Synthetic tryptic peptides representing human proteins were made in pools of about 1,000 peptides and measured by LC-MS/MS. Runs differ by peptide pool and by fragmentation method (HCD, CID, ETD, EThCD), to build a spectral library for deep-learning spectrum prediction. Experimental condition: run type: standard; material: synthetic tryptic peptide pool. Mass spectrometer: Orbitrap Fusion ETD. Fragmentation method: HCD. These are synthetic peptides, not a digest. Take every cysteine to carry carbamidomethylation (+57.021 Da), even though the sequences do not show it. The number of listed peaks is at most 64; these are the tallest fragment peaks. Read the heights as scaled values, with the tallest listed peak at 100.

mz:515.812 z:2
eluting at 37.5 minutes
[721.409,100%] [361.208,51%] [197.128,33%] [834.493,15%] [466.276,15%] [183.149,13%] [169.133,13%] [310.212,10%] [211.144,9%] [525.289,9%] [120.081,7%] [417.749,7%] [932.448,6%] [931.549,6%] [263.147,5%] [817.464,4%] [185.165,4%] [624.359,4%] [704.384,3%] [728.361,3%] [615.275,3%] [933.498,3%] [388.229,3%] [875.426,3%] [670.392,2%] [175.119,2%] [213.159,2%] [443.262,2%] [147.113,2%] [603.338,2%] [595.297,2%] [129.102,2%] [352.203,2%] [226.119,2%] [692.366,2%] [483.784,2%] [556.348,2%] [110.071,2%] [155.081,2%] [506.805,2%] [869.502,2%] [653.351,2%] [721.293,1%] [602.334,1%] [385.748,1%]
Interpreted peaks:
| m/z | ion |
|---|---|
| 721.409 | y6 |
| 361.208 | y6^2 |
| 197.128 | b2 |
| 834.493 | y7 |
| 466.276 | y8^2 |
| 183.149 | internal-PI-28 |
| 169.133 | a2 |
| 310.212 | b3 |
| 211.144 | internal-PI |
| 525.289 | y4 |
| 417.749 | y7^2 |
| 931.549 | y8 |
| 263.147 | y4^2 |
| 817.464 | y7-17 |
| 624.359 | y5 |
| 704.384 | y6-17 |
| 388.229 | y3 |
| 175.119 | y1 |
| 110.071 | immonium H |
| 506.805 | prec-18^2 |
Best match: VPIPVHVNR [confident]
Mods: none
Elemental formula: C47H79N15O11
Explained intensity: 83%
Backbone bonds with an ion: 7 of 8
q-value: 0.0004
Neutral mass: 1029.609 Da
Residues the ladder does not order: V7-N8